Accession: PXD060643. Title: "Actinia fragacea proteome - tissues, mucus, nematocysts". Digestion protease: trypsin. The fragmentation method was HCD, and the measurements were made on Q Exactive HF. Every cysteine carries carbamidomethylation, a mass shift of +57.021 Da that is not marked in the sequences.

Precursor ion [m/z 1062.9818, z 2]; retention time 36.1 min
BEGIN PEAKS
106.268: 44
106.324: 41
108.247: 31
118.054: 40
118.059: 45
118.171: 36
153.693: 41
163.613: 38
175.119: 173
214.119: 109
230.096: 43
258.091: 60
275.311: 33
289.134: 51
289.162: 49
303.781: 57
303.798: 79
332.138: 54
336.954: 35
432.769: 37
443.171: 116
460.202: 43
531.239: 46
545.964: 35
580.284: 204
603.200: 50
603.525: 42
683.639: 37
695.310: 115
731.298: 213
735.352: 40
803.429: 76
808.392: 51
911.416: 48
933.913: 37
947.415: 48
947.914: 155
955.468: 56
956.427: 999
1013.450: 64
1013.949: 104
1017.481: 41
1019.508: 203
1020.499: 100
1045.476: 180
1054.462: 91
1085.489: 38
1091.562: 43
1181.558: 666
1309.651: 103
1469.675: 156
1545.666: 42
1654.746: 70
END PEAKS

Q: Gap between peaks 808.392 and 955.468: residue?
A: Measured gap 147.076 versus residue mass 147.068: a match to phenylalanine (F).

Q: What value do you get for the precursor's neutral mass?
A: By the relation M = (m/z − 1.00728) × 2, M is 2123.949 Da.

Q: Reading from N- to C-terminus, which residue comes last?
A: Arginine, i.e. R.

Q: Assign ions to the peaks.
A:
956.427,y15²⁺
1181.558,y9
731.298,internal PCGQCK
580.284,y4
175.119,y1
1469.675,y11
947.914,y15-NH3²⁺
443.171,internal PCGQ
695.310,y5
214.119,b2
1013.949,y16²⁺ isotope
1309.651,y10
1054.462,prec-NH3²⁺
1654.746,y13
1013.450,y16²⁺
258.091,internal PC
955.468,y7
808.392,y6
289.134,internal CK
603.200,internal PCGQC
289.162,y2
947.415,y15-H2O²⁺
230.096,internal PC-CO
1545.666,b13
735.352,y11²⁺

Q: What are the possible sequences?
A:
1. VNPCGQCKPEFLDQYNR (confidence 0.99)

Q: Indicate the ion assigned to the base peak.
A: It is y15²⁺ at m/z 956.427: the last 15 residues (PCGQCKPEFLDQYNR), charge 2+.